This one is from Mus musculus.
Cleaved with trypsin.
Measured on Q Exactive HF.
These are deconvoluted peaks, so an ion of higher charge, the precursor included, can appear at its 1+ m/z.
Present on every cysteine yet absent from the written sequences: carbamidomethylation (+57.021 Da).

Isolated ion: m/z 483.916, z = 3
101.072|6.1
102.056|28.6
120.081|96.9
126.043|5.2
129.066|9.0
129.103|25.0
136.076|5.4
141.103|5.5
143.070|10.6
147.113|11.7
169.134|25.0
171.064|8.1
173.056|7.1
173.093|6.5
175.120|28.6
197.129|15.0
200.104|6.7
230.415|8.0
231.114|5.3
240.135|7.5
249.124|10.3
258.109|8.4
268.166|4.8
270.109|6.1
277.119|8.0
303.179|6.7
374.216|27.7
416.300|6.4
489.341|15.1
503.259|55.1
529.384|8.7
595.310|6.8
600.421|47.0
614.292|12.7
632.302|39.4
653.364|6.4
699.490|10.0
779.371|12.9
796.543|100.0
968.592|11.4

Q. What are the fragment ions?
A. y1 +R 175.12; y2 +Q 303.18; y3 +A 374.22; y4 +E 503.26; y5 +E 632.30; y6 +F 779.37; y5-H2O 614.29; b2-NH3 240.14; b6-H2O 653.36; a1 101.07; TA internal 173.09; AQ internal 200.10; EF-CO internal 249.12; EF internal 277.12; imm(E) 102.06; imm(F) 120.08

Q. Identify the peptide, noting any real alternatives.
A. QKLTAEFEEAQR (99%)

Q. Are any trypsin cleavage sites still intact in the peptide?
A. 1 left uncut: after K2.

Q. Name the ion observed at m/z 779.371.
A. Assignment for m/z 779.371: y6, i.e. the last 6 residues (FEEAQR), charge 1+.

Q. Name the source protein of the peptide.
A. Ribosome-binding protein 1 (Rrbp1, Q99PL5), residues 1504 to 1515.

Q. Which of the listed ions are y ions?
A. y1, y2, y3, y4, y5 and y6.